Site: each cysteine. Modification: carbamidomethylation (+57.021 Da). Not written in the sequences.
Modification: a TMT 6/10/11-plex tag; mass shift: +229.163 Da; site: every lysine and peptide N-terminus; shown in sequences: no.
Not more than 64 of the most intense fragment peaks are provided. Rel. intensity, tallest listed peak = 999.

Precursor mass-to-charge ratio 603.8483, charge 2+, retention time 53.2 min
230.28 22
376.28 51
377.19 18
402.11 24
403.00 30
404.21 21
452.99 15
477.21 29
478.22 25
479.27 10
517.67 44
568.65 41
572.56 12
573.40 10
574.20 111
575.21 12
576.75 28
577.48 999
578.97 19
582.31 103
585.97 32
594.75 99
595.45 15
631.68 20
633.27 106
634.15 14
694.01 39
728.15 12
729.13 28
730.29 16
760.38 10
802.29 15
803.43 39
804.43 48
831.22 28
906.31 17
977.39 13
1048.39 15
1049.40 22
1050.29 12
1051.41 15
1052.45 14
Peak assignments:
376.28 → y1
633.27 → y3
402.11 → b2
574.20 → b4
831.22 → b6
594.75 → precursor-H2O^2
377.19 → y1 13C
575.21 → b4 13C
634.15 → y3 13C
Candidates:
#1 ATGDWAK, 0.95
PTMs: only the fixed ones
Molecular formula: C49[13C]8H89N11[15N]2O15
Calculated mass: 1205.6810 Da
Error: +0.9 ppm
Matched intensity: 21%
Species: Mus musculus
Measured neutral mass: 1205.682 Da

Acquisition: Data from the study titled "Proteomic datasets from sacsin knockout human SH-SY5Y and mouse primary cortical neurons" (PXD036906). Sample origin: Mus musculus. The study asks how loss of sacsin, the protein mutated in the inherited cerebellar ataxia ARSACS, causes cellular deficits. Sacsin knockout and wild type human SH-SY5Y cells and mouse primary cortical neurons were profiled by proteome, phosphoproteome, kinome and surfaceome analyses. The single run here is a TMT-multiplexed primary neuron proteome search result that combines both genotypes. Protease used: trypsin. Fragmentation type: CID. The fragment scans are low resolution (about ±0.5 m/z).